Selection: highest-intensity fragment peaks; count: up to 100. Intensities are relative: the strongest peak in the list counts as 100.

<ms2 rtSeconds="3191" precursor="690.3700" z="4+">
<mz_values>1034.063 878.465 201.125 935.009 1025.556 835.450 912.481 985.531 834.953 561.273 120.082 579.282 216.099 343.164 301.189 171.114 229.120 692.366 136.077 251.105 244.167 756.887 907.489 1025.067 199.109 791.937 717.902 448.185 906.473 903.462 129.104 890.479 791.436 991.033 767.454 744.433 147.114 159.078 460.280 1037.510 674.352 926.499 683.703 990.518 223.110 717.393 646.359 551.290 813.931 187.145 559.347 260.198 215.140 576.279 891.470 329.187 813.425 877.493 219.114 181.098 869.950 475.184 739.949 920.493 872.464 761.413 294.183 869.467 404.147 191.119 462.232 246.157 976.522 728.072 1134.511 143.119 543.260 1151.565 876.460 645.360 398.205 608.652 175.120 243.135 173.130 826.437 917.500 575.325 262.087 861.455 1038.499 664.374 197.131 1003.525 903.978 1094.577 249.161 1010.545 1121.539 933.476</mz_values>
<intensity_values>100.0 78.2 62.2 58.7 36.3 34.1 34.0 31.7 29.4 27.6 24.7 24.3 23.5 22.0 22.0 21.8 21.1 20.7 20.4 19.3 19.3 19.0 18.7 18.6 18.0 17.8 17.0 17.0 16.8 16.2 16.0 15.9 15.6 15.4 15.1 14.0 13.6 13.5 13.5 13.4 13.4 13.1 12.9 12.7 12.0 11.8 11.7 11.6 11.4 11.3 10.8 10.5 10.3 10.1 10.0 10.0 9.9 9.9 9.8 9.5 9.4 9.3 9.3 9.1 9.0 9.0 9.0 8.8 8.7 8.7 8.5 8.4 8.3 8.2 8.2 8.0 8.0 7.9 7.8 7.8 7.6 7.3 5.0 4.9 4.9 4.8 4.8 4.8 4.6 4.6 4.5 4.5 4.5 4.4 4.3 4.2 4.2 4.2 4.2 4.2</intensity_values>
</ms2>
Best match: TGGISYIPTLSSFNLFSSSKRRDPK, probability 99%
Modifications: none
Formula: C123H196N34O38
Monoisotopic mass: 2757.4450 Da
Mass error: +2.1 ppm
Intensity explained: 61%
Backbone bonds with an ion: 13 of 24
Protein: Purine nucleoside phosphorylase LACC1 (LACC1, Q8IV20)
Protein's organism: Homo sapiens
Observed mass: 2757.451 Da
Order not shown by the fragments: T1-G2, S5-Y6, N14-D23
What each peak is: y1 at 147.114; y2 at 244.167; y12^2 at 717.902; y13^2 at 791.436; y14^2 at 834.953; y15^2 at 878.465; y16^2 at 935.009; y17^2 at 985.531; y18^2 at 1034.063; b2 at 159.078; b3 at 216.099; b4 at 329.187; b6 at 579.282; b7 at 692.366; y1-18 at 129.104; y14-17^2 at 826.437; y15-18^2 at 869.467; y15-17^2 at 869.950; y16-17^2 at 926.499; y17-18^2 at 976.522; y18-17^2 at 1025.556; b5-18 at 398.205; b6-18 at 561.273; b7-18 at 674.352; b9-18 at 872.464; a4 at 301.189; a6 at 551.290; a7 at 664.374; internal GI-28 at 143.119; internal GI at 171.114; internal IS-28 at 173.130; internal PT-18 at 181.098; internal TL-28 at 187.145; internal TL-18 at 197.131; internal PT at 199.109; internal IS at 201.125; internal TL at 215.140; internal SY-28 at 223.110; internal SY at 251.105; imm(F) at 120.082; imm(Y) at 136.077; y13^2+i at 791.937; y14^2+i at 835.450

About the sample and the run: Source organism: Homo sapiens. The enzyme used for digestion was trypsin. MS/MS fragmentation: HCD.